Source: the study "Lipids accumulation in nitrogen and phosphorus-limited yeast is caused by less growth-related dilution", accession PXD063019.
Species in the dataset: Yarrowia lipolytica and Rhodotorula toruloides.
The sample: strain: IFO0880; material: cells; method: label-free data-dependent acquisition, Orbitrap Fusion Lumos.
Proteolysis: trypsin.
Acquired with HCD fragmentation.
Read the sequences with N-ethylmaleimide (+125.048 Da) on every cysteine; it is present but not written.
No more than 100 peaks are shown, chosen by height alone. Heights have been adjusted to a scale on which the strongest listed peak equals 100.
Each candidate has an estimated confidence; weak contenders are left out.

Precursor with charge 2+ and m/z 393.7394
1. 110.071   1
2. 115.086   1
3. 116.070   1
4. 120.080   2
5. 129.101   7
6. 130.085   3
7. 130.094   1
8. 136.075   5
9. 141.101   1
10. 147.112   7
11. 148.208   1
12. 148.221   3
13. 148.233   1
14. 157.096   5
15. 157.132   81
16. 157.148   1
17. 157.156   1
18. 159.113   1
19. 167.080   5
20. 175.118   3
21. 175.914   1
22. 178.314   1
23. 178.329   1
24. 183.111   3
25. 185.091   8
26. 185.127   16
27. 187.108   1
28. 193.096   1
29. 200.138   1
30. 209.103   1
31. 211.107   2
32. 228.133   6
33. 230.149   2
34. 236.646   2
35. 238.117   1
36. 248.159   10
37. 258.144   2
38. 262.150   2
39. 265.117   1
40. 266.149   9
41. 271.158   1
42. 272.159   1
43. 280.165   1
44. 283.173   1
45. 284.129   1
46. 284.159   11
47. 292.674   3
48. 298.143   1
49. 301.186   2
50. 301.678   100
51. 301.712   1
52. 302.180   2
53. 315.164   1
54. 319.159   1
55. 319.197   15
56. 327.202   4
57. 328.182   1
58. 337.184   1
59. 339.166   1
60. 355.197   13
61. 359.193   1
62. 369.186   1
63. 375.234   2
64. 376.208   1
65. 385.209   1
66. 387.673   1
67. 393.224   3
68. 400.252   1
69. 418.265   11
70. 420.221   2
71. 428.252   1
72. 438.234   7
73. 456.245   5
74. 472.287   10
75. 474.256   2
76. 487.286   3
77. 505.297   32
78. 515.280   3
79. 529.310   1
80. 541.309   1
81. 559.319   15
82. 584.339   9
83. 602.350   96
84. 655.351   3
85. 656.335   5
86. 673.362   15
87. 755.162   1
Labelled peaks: 129.10 -> y1-H2O; 130.09 -> y1-NH3; 147.11 -> y1; 157.10 -> PS-CO internal; 157.13 -> a2; 159.11 -> SV-CO internal; 167.08 -> PS-H2O internal; 185.09 -> PS internal; 185.13 -> b2; 187.11 -> SV internal; 230.15 -> y2-H2O; 248.16 -> y2; 258.14 -> SVA internal; 266.15 -> PSV-H2O internal; 272.16 -> VAT internal; 284.16 -> PSV internal; 292.67 -> y6-H2O++; 301.19 -> y3-H2O; 301.68 -> y6++; 302.18 -> y6++ isotope; 319.20 -> y3; 355.20 -> PSVA internal; 359.19 -> SVAT internal; 400.25 -> y4-H2O; 418.27 -> y4; 456.25 -> PSVAT internal; 487.29 -> y5-H2O; 505.30 -> y5; 584.34 -> y6-H2O; 602.35 -> y6
Proposed peptide: ALPSVATK (prob. 0.99)
Modifications: none
Formula: C35H63N9O11
Theoretical neutral mass: 785.4647 Da
Precursor error: -0.6 ppm
Explained intensity: 78%
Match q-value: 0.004
Observed mass: 785.464 Da